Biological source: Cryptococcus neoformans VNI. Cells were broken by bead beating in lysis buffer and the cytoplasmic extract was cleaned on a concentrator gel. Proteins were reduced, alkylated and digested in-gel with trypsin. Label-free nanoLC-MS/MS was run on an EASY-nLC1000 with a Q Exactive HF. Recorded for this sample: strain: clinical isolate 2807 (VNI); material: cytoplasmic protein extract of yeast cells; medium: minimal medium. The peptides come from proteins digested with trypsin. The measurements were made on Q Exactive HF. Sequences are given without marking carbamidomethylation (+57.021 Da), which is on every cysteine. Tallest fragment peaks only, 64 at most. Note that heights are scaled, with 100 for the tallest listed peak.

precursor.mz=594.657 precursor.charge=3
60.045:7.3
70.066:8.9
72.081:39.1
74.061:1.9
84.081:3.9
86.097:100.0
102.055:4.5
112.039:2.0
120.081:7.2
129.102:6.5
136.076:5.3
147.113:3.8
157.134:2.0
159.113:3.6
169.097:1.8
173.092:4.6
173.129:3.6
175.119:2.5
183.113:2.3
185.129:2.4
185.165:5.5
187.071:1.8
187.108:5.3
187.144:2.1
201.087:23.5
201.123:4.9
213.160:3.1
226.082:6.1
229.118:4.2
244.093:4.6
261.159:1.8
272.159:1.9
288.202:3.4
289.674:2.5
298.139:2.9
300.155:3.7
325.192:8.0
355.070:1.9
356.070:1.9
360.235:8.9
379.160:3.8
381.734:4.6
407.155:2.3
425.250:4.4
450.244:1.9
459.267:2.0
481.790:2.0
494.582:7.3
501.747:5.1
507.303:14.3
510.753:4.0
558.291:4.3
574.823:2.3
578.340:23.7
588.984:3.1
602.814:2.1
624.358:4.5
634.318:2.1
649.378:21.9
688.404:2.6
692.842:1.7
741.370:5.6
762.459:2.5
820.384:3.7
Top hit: [Acetyl]-SNYKVADISLAAFGRK (near certain)
Modified residues: acetylation on the N-terminus
Elemental formula: C80H128N22O24
Calculated monoisotopic mass: 1780.9472 Da
Backbone bonds with an ion: 12 of 15
Source protein: Adenosylhomocysteinase (CNAG_00886, J9VRJ9)
Taxon: Cryptococcus neoformans
Residues whose order the peaks leave open: S1-N2, A6-D7, G14-R15
Fragment matches: 86.097 -> L/I immonium; 72.081 -> V immonium; 578.340 -> y5; 649.378 -> y6; 507.303 -> y4; 360.235 -> y3; 325.192 -> y6^2; 60.045 -> S immonium; 120.081 -> F immonium; 129.102 -> y1-H2O; 226.082 -> b2-H2O; 136.076 -> Y immonium; 501.747 -> b9-H2O^2; 201.123 -> int(IS); 381.734 -> y7^2; 244.093 -> b2; 102.055 -> a1; 624.358 -> y12^2; 425.250 -> y8^2; 558.291 -> b10-H2O^2; 229.118 -> int(DI); 510.753 -> b9^2; 84.081 -> K-NH3 immonium; 147.113 -> y1; 379.160 -> a3; 820.384 -> b7; 300.155 -> int(ADI); 173.129 -> int(IS-CO); 588.984 -> precursor-NH3^3; 688.404 -> y13^2; 762.459 -> y7; 289.674 -> y5^2; 185.129 -> int(LA); 407.155 -> b3; 183.113 -> int(IS-H2O); 574.823 -> y11^2; 634.318 -> b5; 602.814 -> b11^2; 481.790 -> y9^2; 157.134 -> int(LA-CO); 74.061 -> y1^2; 272.159 -> int(SLA); 187.071 -> int(AD)